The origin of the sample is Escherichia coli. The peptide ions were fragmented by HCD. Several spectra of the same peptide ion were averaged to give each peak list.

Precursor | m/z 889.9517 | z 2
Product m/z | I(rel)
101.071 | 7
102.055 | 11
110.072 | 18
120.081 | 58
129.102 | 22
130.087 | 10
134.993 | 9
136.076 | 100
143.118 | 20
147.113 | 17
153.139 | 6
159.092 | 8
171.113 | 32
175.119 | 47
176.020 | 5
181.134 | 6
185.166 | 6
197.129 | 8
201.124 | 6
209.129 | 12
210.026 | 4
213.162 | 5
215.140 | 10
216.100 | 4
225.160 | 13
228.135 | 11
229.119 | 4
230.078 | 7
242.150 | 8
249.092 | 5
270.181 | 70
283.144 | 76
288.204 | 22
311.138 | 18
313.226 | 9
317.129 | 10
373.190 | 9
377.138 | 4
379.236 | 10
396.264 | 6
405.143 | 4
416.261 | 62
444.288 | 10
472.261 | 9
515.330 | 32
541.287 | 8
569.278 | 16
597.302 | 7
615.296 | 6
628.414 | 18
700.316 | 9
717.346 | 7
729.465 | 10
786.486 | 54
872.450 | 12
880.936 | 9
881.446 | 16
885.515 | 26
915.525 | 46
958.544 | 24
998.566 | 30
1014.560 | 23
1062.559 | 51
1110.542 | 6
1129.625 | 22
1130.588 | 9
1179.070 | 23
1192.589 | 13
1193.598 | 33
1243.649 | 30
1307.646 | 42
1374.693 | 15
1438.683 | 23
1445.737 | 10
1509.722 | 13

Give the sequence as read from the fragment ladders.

A precursor at m/z 889.9517 with charge 2+ means a neutral mass of 1777.889 Da.

y series, C-terminal residue first, counted from water plus a proton (19.018):
y1 175.119: +156.101 = R
y2 288.204: +113.085 = L/I
y3 416.261: +128.057 = Q
y4 515.330: +99.069 = V
y5 628.414: +113.084 = L/I
y6 729.465: +101.051 = T
y7 786.486: +57.021 = G
y8 915.525: +129.039 = E
y9 1062.559: +147.034 = M(+15.99)
y10 1193.598: +131.039 = M
y11 1307.646: +114.048 = N
y12 1438.683: +131.037 = M
y13 1509.722: +71.039 = A
Step from the last y ion to MH+: 269.17 = a gap consistent with L/I + R

b series, read from the N-terminus, starting from a proton (1.007):
b2 171.113: +170.106 = a gap consistent with A + V, or G + L/I
b3 270.181: +99.068 = V
b5 472.261: +202.080 = a gap consistent with A + M, or C + V, or T + T
b7 717.346: +245.085 = a gap consistent with M + N

The steps fix [170.106 Da]VAMNMM[Oxidation]EGTLVQLR, where a mass stands for residues that they leave open. L stands for leucine or isoleucine, which have the same mass.

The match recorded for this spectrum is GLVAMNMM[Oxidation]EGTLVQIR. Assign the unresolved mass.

GL weighs 170.106, for the gap of 170.106.
The peptide's calculated mass is 1777.889 Da.

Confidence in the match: 99%
Fragment matches: imm. Q = 101.071, imm. E = 102.055, a2 = 143.118, b2 = 171.113, y1 = 175.119, int LV-CO = 185.166, int TL-H2O = 197.129, int LV = 213.162, int TL = 215.140, int VQ = 228.135, int QI = 242.150, b3 = 270.181, y2 = 288.204, int AMN = 317.129, y3 = 416.261, b5 = 472.261, y4 = 515.330, b6-NH3 = 569.278, y10++ = 597.302, y5 = 628.414, b7-NH3 = 700.316, b7 = 717.346, y6 = 729.465, y7 = 786.486, parent-NH3++ = 881.446, y8 = 915.525, y9-CH4SO = 998.566, y9 = 1062.559, y10 = 1193.598, y11-CH4SO = 1243.649, y11 = 1307.646, y12-CH4SO = 1374.693, y12 = 1438.683, y13-CH4SO = 1445.737, y13 = 1509.722